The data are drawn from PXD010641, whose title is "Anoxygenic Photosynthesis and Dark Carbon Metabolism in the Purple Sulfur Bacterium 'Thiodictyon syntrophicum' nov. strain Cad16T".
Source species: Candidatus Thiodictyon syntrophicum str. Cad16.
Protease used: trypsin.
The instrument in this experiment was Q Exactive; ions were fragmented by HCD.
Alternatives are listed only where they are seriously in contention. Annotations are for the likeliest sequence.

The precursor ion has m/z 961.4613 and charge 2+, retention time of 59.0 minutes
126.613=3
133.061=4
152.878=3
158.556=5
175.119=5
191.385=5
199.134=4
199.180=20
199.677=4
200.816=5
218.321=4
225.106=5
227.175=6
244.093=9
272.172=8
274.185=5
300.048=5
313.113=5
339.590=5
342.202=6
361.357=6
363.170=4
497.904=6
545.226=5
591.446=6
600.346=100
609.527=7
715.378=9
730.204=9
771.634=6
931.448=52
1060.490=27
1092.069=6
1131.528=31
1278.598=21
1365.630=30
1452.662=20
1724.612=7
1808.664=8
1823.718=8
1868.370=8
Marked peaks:
175.12 → y1
274.19 → y2
600.35 → y5
715.38 → y6
931.45 → y8
1060.49 → y9
1131.53 → y10
1278.60 → y11
1365.63 → y12
1452.66 → y13
227.18 → b2
342.20 → b3
199.18 → a2
244.09 → int DQ
Likeliest peptide: LLDQSSFAESEDPTQVR
Match confidence: 99%
Alternatives: none close
PTMs: none
Molecular formula: C81H128N22O32
Theoretical neutral mass: 1920.9065 Da
Error: +0.8 ppm
Explained intensity: 70%
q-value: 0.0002
Observed mass: 1920.908 Da
Order taken from the database: S10-E11, P13-Q15